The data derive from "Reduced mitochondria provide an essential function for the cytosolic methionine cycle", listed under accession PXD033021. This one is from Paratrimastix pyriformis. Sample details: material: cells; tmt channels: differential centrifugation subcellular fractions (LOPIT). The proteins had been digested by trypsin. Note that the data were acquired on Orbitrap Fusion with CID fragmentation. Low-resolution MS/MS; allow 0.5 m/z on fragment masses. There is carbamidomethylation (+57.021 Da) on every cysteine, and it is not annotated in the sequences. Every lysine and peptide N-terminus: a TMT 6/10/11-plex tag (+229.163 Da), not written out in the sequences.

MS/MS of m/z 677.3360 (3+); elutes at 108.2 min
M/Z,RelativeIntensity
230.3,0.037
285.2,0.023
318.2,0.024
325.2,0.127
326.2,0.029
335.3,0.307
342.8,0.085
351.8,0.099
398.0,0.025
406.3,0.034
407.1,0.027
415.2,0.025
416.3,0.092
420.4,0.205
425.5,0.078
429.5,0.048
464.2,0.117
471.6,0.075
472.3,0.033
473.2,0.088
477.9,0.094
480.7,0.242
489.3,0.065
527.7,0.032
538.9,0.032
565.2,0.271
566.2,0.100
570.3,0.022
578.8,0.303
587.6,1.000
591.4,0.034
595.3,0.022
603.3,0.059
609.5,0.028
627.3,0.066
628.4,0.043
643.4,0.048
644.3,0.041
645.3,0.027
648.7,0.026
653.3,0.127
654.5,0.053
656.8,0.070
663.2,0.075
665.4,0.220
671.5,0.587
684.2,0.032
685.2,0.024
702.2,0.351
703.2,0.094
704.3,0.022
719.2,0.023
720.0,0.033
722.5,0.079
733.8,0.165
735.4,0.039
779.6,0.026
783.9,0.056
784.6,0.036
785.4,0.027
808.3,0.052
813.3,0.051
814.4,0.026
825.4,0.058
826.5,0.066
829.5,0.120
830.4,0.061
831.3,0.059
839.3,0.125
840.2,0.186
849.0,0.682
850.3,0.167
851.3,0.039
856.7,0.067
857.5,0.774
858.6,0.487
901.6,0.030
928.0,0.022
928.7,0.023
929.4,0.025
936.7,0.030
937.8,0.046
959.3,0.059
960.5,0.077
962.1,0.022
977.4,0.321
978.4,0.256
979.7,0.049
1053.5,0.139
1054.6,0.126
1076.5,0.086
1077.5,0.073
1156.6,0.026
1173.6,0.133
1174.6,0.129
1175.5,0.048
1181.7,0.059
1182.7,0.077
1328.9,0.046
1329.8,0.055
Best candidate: WGPTWPVQFHTECR
Conf.: near certain, 99%
Alternatives: n/a
Chemical formula: C91[13C]4H133N24[15N]O23S
Calculated mass: 2028.9831 Da
Precursor error: +1.5 ppm
Matched intensity: 53%
Protein match: Tyrosine-protein kinase ephrin type A/B receptor-like domain-containing protein (PAPYR_9909, A0ABQ8UAX9)
Observed mass: 2028.986 Da
Order taken from the database: T4-W5, C13-R14
Peak assignments:
ion	m/z
y2	335.3
y3	464.2
y4	565.2
y5	702.2
y5 2+	351.8
y7	977.4
y7 2+	489.3
y8	1076.5
y9	1173.6
y9 2+	587.6
y12 2+	779.6
b1	416.3
b2	473.2
b3	570.3
b5	857.5
b6 2+	477.9
b7	1053.5
b8	1181.7
b10 2+	733.8
b11 2+	783.9
y5-H2O	684.2
b4-H2O	653.3
a5	829.5
y7-NH3 2+ or y7-H2O 2+	480.7
b5-H2O or b12-H2O 2+	839.3
y4 13C	566.2
b4-H2O 13C	654.5
y5 13C	703.2
b5 13C	858.6
y7 13C	978.4
y8 13C	1077.5